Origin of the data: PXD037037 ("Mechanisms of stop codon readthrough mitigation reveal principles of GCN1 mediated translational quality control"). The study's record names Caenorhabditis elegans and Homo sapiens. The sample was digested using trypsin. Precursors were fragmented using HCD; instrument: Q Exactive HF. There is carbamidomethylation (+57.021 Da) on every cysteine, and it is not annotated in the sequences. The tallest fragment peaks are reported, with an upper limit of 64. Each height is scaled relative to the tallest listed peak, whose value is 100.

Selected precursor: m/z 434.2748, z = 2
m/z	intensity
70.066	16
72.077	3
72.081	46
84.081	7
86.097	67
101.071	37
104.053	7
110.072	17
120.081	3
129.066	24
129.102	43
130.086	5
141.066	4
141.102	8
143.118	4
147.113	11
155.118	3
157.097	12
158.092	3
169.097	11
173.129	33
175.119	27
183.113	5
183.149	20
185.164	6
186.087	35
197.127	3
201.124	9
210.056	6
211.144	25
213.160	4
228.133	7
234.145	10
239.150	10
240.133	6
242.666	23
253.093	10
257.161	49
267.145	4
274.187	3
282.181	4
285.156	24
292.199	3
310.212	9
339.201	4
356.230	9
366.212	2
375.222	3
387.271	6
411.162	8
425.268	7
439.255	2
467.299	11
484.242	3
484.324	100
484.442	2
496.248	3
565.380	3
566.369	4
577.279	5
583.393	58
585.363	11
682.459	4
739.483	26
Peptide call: GAGVVPLVR
Assignment confidence: 0.99
Mods: none; Calculated mass: 866.5338 Da; Backbone bonds with an ion: 7 of 8; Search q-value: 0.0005; Protein: OCIA domain-containing protein (CELE_F48C1.6, O01572); Organism: Caenorhabditis elegans; Neutral mass: 866.535 Da
Matched peaks: 175.12 is y1 | 274.19 is y2 | 387.27 is y3 | 484.32 is y4 | 242.67 is y4++ | 583.39 is y5 | 292.20 is y5++ | 682.46 is y6 | 739.48 is y7 | 129.07 is b2 | 186.09 is b3 | 285.16 is b4 | 257.16 is y2-NH3 | 467.30 is y4-NH3 | 566.37 is y5-NH3 | 267.15 is b4-H2O | 366.21 is b5-H2O | 101.07 is a2 | 158.09 is a3 | 425.27 is p-H2O++ | 129.10 is internal GV-CO | 157.10 is internal GV | 183.15 is internal PL-CO | 185.16 is internal LV-CO | 197.13 is internal VP | 211.14 is internal PL | 213.16 is internal LV | 228.13 is internal AGV | 310.21 is internal VPL | 70.07 is immonium P | 72.08 is immonium V | 86.10 is immonium L/I